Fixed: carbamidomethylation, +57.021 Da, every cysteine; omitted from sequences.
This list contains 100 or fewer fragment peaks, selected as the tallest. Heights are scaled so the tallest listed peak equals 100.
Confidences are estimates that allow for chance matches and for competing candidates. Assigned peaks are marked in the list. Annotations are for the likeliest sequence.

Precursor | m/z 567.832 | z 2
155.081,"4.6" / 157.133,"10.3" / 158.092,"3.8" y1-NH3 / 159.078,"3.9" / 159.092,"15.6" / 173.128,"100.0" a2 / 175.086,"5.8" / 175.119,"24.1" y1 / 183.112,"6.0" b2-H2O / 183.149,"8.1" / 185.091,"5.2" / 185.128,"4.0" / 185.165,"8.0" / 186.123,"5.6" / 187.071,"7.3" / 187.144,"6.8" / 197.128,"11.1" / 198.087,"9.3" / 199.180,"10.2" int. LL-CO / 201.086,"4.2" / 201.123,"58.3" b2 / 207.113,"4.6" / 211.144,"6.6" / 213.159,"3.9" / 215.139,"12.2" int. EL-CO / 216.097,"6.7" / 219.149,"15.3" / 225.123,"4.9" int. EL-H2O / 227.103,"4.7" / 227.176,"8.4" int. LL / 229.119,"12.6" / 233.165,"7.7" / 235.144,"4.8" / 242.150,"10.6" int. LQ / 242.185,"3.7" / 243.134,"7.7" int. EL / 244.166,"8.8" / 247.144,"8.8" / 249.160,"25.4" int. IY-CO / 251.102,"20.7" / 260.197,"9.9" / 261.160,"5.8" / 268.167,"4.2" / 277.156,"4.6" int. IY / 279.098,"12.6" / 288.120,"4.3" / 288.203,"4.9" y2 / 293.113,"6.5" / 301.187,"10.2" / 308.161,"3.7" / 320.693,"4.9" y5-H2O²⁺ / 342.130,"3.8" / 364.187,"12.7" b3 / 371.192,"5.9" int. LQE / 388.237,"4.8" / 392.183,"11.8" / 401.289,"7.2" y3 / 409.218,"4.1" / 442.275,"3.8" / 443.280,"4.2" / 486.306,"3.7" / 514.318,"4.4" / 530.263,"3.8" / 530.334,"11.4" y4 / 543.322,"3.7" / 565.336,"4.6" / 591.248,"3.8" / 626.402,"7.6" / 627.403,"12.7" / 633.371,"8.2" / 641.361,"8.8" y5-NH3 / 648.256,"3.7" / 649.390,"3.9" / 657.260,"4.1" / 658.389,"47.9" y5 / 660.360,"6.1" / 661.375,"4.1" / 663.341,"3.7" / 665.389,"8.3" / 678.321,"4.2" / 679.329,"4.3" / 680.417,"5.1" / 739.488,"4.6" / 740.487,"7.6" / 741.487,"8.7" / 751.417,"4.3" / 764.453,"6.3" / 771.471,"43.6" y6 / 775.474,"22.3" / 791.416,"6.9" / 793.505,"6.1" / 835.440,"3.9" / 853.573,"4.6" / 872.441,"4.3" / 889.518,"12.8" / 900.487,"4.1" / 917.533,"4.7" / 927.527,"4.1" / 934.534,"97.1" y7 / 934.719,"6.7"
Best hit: SIYLQELLR - 99%
Mods: none
Molecular formula: C52H87N13O15
Theoretical neutral mass: 1133.6445 Da
Species: Aquifex aeolicus

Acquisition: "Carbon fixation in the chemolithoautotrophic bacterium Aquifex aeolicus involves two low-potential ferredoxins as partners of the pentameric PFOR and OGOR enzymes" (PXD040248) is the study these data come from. The origin of the sample is Aquifex aeolicus. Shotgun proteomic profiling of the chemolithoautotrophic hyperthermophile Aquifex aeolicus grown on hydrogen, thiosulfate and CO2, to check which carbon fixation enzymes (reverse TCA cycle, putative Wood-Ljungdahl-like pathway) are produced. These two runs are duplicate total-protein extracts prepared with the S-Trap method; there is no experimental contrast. Sample details: strain: VF5; material: cells; medium: SME mineral medium with thiosulfate under H2/CO2; time: late exponential phase; extract: total protein extract (5% SDS), S-Trap digestion. Protease used: trypsin. Fragmentation: HCD; instrument: Q Exactive.